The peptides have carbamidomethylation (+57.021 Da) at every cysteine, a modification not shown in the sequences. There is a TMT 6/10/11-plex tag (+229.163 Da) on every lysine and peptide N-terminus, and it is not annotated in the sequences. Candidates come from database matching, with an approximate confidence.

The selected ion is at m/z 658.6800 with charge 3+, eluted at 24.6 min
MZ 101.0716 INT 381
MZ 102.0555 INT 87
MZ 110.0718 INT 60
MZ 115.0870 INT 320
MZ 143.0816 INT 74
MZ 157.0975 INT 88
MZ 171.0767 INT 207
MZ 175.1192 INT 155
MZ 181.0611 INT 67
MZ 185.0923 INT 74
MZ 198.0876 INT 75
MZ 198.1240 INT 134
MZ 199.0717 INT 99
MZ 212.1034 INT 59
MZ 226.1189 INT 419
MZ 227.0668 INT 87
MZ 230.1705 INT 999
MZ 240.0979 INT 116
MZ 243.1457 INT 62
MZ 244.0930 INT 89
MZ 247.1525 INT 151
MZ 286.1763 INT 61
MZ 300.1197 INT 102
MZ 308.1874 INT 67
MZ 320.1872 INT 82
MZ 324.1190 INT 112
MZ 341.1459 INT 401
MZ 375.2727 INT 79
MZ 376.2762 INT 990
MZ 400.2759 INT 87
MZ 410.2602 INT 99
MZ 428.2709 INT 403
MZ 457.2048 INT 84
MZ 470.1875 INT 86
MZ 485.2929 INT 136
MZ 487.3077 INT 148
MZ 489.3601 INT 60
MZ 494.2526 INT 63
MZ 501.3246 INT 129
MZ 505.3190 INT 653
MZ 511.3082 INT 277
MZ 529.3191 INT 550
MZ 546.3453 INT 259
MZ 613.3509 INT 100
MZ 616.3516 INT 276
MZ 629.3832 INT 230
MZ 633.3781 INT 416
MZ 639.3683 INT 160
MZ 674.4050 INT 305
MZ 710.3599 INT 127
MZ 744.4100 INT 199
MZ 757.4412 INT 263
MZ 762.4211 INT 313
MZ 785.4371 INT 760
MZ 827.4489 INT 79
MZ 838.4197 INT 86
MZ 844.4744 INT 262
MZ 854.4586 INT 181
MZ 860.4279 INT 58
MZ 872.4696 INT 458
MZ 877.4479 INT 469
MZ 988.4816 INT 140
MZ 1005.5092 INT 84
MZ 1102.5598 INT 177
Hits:
  PTTQQSPQDEQEK (0.99)
PTMs: only the fixed ones | Monoisotopic mass: 1973.0107 Da | Explained intensity: 75% | Bonds covered: 10 of 12 | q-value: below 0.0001 | Organism: Mus musculus | Neutral mass: 1973.018 Da
Peak identities:
* 101.0716 = imm Q
* 102.0555 = imm E
* 157.0975 = internal SP-CO
* 185.0923 = internal SP
* 198.1240 = internal PQ-CO
* 226.1189 = internal PQ
* 230.1705 = cleaved tag
* 244.0930 = internal QD
* 308.1874 = y3-H2O++
* 341.1459 = internal PQD
* 376.2762 = y1
* 400.2759 = a2
* 410.2602 = b2-H2O
* 428.2709 = b2
* 470.1875 = internal PQDE
* 487.3077 = y2-H2O
* 494.2526 = y6-H2O++
* 501.3246 = a3
* 505.3190 = y2
* 511.3082 = b3-H2O
* 529.3191 = b3
* 616.3516 = y3-NH3
* 633.3781 = y3
* 639.3683 = b4-H2O
* 744.4100 = y4-H2O
* 757.4412 = a5
* 762.4211 = y4
* 785.4371 = b5
* 844.4744 = a6
* 854.4586 = b6-H2O
* 860.4279 = y5-NH3
* 872.4696 = b6
* 877.4479 = y5
* 988.4816 = y6-NH3
* 1005.5092 = y6
* 1102.5598 = y7

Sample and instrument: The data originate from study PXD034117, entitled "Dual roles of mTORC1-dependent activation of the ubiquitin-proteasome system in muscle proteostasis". The sample comes from Mus musculus. Experimental condition: material: skeletal muscle. The proteins had been digested by trypsin. Which instrument? Q Exactive HF.